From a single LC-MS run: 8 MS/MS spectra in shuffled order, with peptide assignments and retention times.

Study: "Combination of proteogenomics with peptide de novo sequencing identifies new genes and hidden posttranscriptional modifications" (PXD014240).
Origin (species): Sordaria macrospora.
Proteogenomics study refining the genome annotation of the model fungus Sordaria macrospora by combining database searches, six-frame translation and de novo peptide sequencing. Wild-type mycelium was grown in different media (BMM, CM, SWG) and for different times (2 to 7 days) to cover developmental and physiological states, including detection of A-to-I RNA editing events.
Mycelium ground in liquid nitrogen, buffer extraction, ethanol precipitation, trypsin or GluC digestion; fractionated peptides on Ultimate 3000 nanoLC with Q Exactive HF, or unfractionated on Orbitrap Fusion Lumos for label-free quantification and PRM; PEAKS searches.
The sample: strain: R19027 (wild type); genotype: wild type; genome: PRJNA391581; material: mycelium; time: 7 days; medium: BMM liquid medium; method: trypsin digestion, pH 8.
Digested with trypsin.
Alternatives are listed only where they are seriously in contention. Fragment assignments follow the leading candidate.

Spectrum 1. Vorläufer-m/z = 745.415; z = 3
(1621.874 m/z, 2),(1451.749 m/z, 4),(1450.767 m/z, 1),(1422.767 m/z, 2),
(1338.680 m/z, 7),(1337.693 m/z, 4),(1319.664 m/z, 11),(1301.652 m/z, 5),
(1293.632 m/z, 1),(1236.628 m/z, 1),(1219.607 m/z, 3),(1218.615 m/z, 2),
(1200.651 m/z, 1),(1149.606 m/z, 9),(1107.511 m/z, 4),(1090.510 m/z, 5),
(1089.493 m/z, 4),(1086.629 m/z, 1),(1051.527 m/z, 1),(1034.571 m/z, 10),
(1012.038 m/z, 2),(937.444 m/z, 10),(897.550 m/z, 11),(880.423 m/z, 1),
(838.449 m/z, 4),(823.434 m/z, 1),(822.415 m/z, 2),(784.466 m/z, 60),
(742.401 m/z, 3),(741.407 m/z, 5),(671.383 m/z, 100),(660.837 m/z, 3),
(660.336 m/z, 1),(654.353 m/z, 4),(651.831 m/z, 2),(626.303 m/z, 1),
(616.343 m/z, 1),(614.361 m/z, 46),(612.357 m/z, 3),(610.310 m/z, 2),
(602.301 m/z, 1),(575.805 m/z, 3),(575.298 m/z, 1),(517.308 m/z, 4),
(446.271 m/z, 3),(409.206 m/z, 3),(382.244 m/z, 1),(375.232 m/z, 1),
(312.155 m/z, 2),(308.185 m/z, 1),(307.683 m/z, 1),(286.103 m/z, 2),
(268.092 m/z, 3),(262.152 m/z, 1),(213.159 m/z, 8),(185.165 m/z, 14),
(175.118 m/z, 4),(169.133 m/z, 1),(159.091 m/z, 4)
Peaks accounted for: 175.118 y1 | 262.152 y2 | 375.232 y3 | 446.271 y4 | 517.308 y5 | 614.361 y6 | 307.683 y6^2+ | 671.383 y7 | 784.466 y8 | 897.550 y9 | 1200.651 y12 | 213.159 b2 | 612.357 b5 | 741.407 b6 | 838.449 b7 | 1034.571 b9 | 1149.606 b10 | 575.298 b10^2+ | 1236.628 b11 | 1337.693 b12 | 1450.767 b13 | 654.353 y7-17 | 1218.615 b11-18 | 1219.607 b11-17 | 610.310 b11-17^2+ | 1319.664 b12-18 | 660.336 b12-18^2+ | 660.837 b12-17^2+ | 185.165 a2 | 1422.767 a13 | 312.155 internal-PVD | 409.206 internal-PPVD | 159.091 immonium W
Call: VLGWREPPVDSTLLGPAALSR
Confidence: 99%
Eluted at 74.1 min

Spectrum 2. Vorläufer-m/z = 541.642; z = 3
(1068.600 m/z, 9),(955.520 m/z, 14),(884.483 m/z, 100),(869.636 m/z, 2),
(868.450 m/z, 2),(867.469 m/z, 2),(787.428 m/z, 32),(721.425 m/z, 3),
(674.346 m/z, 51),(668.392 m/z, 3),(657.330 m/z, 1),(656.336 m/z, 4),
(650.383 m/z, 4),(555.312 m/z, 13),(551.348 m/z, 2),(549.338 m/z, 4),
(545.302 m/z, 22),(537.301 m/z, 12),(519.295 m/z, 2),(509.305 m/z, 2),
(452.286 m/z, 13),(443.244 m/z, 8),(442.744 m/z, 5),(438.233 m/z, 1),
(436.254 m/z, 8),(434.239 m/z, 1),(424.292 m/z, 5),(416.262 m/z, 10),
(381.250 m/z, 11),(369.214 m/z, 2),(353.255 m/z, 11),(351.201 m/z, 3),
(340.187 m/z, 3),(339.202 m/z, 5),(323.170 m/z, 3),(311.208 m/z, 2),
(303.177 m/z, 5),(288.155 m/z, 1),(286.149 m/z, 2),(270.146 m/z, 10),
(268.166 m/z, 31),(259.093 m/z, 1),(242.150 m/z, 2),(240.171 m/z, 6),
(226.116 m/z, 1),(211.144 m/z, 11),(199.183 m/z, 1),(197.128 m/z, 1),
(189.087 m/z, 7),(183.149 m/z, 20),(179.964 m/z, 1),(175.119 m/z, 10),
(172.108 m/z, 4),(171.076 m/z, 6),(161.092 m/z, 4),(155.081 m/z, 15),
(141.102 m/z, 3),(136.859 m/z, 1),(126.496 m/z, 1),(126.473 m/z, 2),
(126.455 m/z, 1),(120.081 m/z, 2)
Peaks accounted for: 175.119 y1 | 303.177 y2 | 416.262 y3 | 545.302 y4 | 674.346 y5 | 787.428 y6 | 884.483 y7 | 442.744 y7^2+ | 955.520 y8 | 1068.600 y9 | 189.087 b2 | 288.155 b3 | 555.312 b6 | 668.392 b7 | 286.149 y2-17 | 656.336 y5-18 | 171.076 b2-18 | 270.146 b3-18 | 537.301 b6-18 | 650.383 b7-18 | 721.425 b8-18 | 161.092 a2 | 155.081 internal-PG | 183.149 internal-PL-28 | 197.128 internal-VP | 211.144 internal-PL | 242.150 internal-LQ | 259.093 internal-EE | 268.166 internal-PGL | 340.187 internal-PLE | 381.250 internal-PGLL | 452.286 internal-PGLLA | 549.338 internal-PGLLAP
Call: TSVPGLLAPLEELQR
Confidence: 99%
Eluted at 83.4 min

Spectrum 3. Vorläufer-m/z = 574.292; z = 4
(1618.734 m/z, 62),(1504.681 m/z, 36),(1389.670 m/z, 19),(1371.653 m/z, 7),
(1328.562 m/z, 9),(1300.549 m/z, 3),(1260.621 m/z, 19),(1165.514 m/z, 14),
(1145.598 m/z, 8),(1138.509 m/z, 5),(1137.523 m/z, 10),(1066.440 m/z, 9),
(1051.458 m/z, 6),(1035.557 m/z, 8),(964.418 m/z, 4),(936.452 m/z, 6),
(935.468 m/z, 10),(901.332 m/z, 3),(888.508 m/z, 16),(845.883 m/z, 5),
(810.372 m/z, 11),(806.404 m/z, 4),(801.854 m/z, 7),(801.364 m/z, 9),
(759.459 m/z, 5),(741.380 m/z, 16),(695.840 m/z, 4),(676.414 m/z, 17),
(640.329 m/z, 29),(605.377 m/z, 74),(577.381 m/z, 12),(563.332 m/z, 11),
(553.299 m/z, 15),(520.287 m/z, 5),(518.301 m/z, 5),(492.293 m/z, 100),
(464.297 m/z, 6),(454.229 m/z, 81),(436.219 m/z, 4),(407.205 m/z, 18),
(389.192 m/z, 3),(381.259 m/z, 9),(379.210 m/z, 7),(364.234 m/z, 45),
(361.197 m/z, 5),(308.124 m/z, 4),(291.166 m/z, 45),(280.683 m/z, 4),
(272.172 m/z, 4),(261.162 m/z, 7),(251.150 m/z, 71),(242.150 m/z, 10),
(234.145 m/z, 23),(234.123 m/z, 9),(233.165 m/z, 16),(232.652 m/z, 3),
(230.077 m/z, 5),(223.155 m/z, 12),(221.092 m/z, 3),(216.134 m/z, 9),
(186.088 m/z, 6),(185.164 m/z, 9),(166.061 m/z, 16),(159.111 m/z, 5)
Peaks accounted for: 234.145 y2 | 291.166 y3 | 454.229 y4 | 553.299 y5 | 640.329 y6 | 741.380 y7 | 1145.598 y10 | 1260.621 y11 | 1389.670 y12 | 1504.681 y13 | 1618.734 y14 | 251.150 b2 | 364.234 b3 | 492.293 b4 | 605.377 b5 | 676.414 b6 | 216.134 y2-18 | 436.219 y4-18 | 1371.653 y12-18 | 801.364 y14-17^2+ | 223.155 a2 | 464.297 a4 | 577.381 a5 | 186.088 internal-AN | 221.092 internal-YG | 230.077 internal-ND | 242.150 internal-LQ | 308.124 internal-YGS | 379.210 internal-HLQ
Call: IHLQLANDEDRFTTSVYGSK
Confidence: 99%
Eluted at 46.8 min

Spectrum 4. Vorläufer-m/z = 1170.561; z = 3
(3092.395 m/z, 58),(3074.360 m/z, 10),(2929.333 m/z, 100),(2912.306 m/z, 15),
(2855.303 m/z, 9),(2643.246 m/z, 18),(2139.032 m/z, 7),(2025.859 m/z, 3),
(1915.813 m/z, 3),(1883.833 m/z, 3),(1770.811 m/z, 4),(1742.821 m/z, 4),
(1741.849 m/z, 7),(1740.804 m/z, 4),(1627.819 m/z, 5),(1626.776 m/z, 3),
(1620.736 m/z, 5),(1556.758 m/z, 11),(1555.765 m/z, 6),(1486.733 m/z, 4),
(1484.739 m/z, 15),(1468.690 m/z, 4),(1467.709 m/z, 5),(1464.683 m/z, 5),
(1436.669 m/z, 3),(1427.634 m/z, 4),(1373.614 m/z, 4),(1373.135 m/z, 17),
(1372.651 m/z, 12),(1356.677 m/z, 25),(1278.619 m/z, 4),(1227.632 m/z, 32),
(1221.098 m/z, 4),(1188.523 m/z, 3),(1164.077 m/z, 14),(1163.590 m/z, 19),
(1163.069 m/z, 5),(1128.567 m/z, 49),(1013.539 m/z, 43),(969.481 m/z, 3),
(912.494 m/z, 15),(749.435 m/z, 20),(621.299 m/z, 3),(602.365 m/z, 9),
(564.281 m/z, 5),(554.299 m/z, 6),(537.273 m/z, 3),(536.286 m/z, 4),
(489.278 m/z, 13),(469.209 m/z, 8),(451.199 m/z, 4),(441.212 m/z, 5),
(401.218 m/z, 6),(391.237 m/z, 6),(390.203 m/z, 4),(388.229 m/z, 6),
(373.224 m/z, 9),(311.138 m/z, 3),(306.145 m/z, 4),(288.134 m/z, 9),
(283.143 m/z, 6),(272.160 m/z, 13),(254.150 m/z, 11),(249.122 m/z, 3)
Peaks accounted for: 388.229 y4 | 489.278 y5 | 602.365 y6 | 749.435 y7 | 912.494 y8 | 1013.539 y9 | 1128.567 y10 | 1227.632 y11 | 1356.677 y12 | 1484.739 y13 | 1555.765 y14 | 1163.069 y20^2+ | 1464.683 y26^2+ | 272.160 b3 | 1883.833 b16 | 1467.709 y13-17 | 3074.360 y27-17 | 254.150 b3-18 | 401.218 b4-18 | 564.281 b5-18 | 621.299 b6-18 | 249.122 internal-TF | 283.143 internal-FY-28 | 288.134 internal-GTF-18 | 306.145 internal-GTF | 311.138 internal-FY | 469.209 internal-GTFY | 1556.758 y14 13C
Call: IGTFYGQTSDDWREINAAQEVDTYFITGGVR
Confidence: 99%
Eluted at 87.5 min

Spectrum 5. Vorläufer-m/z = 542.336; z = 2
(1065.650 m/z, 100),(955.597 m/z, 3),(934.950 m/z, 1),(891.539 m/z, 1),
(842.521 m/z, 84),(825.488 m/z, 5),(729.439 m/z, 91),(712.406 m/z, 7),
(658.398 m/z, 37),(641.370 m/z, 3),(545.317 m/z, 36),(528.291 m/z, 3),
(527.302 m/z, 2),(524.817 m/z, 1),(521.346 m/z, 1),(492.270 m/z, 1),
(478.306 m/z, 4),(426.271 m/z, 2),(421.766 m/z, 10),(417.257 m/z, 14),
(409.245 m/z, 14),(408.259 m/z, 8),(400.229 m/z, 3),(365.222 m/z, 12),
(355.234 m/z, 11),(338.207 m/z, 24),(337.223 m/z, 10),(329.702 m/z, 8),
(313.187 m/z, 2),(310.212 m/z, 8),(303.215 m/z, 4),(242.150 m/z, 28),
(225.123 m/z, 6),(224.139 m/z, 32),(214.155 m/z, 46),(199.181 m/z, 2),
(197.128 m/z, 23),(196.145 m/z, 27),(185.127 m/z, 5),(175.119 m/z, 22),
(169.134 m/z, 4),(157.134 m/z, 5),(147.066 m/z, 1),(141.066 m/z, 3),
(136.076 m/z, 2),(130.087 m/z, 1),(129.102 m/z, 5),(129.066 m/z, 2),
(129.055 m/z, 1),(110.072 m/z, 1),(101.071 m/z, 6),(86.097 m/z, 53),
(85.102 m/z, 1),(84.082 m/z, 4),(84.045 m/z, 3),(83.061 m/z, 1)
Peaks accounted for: 175.119 y1 | 303.215 y2 | 417.257 y3 | 545.317 y4 | 658.398 y5 | 329.702 y5^2+ | 729.439 y6 | 365.222 y6^2+ | 842.521 y7 | 421.766 y7^2+ | 955.597 y8 | 478.306 y8^2+ | 242.150 b2 | 355.234 b3 | 426.271 b4 | 400.229 y3-17 | 527.302 y4-18 | 528.291 y4-17 | 641.370 y5-17 | 712.406 y6-17 | 825.488 y7-17 | 224.139 b2-18 | 225.123 b2-17 | 337.223 b3-18 | 338.207 b3-17 | 408.259 b4-18 | 409.245 b4-17 | 521.346 b5-18 | 891.539 b8-18 | 101.071 a1 | 214.155 a2 | 157.134 internal-IA-28 | 185.127 internal-IA | 313.187 internal-ALQ | 84.045 immonium Q-17 | 84.082 immonium K-17 | 86.097 immonium L/I
Call: QLIALQNKR
Confidence: 99%
Eluted at 15.7 min

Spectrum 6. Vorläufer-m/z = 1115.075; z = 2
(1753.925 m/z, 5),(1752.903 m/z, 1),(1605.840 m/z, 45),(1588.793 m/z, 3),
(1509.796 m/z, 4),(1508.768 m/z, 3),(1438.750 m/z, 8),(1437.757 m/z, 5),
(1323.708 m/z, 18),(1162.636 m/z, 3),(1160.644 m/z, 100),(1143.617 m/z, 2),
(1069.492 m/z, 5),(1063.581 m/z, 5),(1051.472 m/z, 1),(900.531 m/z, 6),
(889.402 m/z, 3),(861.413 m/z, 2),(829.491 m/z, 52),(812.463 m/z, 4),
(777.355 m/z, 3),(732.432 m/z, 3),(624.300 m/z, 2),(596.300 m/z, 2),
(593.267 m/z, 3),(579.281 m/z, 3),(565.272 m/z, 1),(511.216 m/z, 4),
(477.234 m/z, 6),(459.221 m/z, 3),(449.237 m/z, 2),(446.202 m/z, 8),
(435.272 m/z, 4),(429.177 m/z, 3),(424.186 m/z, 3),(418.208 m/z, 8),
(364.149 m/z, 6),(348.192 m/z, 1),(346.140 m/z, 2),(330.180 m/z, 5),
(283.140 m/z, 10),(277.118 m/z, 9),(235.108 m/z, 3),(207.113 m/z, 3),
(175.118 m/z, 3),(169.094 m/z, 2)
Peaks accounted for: 175.118 y1 | 435.272 y3 | 732.432 y6 | 829.491 y7 | 900.531 y8 | 1063.581 y9 | 1160.644 y10 | 1323.708 y11 | 1437.757 y12 | 1508.768 y13 | 1605.840 y14 | 1752.903 y15 | 348.192 b3 | 477.234 b4 | 624.300 b5 | 1069.492 b9 | 812.463 y7-17 | 1143.617 y10-17 | 1588.793 y14-17 | 330.180 b3-18 | 459.221 b4-18 | 889.402 b8-17 | 1051.472 b9-18 | 449.237 a4 | 207.113 internal-SF-28 | 235.108 internal-SF | 277.118 internal-FE | 283.140 internal-PAN | 346.140 internal-SFE-18 | 364.149 internal-SFE | 424.186 internal-FEF | 446.202 internal-PANY | 511.216 internal-SFEF | 1438.750 y12 13C
Call: LSFEFPANYPYAPPTVLFR
Confidence: 99%
Eluted at 100.6 min

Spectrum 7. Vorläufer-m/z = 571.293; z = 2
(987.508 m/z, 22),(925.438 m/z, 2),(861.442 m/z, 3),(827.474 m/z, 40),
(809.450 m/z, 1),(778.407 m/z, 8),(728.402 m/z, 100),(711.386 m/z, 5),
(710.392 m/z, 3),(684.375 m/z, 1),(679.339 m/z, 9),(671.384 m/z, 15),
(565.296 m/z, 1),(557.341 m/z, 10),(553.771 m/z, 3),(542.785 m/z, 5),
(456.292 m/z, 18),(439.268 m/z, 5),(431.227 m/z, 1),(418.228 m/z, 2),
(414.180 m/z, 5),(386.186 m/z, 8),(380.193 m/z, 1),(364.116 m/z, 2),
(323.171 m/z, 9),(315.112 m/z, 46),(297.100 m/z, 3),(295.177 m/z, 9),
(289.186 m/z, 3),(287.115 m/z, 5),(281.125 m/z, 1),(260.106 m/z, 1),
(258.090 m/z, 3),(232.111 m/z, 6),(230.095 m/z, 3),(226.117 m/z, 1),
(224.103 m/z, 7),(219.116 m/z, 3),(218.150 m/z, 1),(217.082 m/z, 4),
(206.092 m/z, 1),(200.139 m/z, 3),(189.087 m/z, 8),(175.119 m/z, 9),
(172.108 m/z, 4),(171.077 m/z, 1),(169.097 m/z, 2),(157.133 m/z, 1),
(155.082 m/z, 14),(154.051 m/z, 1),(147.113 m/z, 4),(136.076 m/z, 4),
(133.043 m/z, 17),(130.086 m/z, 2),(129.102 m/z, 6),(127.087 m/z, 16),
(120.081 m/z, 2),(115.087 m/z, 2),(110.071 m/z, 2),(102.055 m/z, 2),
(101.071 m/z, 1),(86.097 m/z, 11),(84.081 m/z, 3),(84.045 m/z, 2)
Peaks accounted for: 175.119 y1 | 456.292 y4 | 557.341 y5 | 671.384 y6 | 728.402 y7 | 827.474 y8 | 987.508 y9 | 542.785 y10^2+ | 155.082 b2 | 315.112 b3 | 414.180 b4 | 439.268 y4-17 | 710.392 y7-18 | 297.100 b3-18 | 127.087 a2 | 287.115 a3 | 386.186 a4 | 169.097 internal-PA | 230.095 internal-PC[Carbamidomethyl]-28 | 232.111 internal-C[Carbamidomethyl]V-28 | 258.090 internal-PC[Carbamidomethyl] | 260.106 internal-C[Carbamidomethyl]V | 86.097 immonium L/I | 133.043 immonium C(cam)
Call: GPC[Carbamidomethyl]VGNTPAIR
Confidence: 99%
Eluted at 24.0 min

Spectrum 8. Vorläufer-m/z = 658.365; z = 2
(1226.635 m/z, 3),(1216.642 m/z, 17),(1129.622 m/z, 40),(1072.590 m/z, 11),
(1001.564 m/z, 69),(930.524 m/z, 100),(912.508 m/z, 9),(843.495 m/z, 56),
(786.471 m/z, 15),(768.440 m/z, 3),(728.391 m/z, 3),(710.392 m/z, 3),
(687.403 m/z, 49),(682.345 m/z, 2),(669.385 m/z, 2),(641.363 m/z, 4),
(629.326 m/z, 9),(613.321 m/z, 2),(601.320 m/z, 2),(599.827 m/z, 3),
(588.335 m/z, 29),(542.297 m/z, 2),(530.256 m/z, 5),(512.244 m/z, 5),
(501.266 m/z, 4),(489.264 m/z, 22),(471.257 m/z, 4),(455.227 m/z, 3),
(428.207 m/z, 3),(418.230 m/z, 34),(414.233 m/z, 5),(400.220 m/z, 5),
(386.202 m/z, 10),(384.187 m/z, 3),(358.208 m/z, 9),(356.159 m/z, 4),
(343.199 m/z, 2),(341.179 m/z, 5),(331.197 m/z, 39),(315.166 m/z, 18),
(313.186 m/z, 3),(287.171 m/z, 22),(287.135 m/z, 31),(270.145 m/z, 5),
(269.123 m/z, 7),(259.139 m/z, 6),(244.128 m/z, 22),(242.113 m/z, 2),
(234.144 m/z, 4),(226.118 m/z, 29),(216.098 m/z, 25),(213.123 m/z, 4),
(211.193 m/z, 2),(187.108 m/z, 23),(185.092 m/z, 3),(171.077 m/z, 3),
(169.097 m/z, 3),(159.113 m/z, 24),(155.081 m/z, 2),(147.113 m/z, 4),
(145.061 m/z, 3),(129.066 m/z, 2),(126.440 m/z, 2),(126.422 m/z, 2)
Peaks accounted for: 147.113 y1 | 234.144 y2 | 331.197 y3 | 418.230 y4 | 489.264 y5 | 588.335 y6 | 687.403 y7 | 786.471 y8 | 843.495 y9 | 930.524 y10 | 1001.564 y11 | 1072.590 y12 | 1129.622 y13 | 1216.642 y14 | 187.108 b2 | 244.128 b3 | 315.166 b4 | 386.202 b5 | 530.256 b7 | 629.326 b8 | 728.391 b9 | 313.186 y3-18 | 400.220 y4-18 | 471.257 y5-18 | 669.385 y7-18 | 912.508 y10-18 | 599.827 y14-18^2+ | 169.097 b2-18 | 226.118 b3-18 | 455.227 b6-18 | 512.244 b7-18 | 710.392 b9-18 | 159.113 a2 | 287.171 a4 | 358.208 a5 | 129.066 internal-GA | 145.061 internal-SG | 185.092 internal-SP | 216.098 internal-SGA | 287.135 internal-SGAA | 343.199 internal-SGVV
Call: VSGAASGVVVASPSK
Confidence: 99%
Eluted at 24.1 min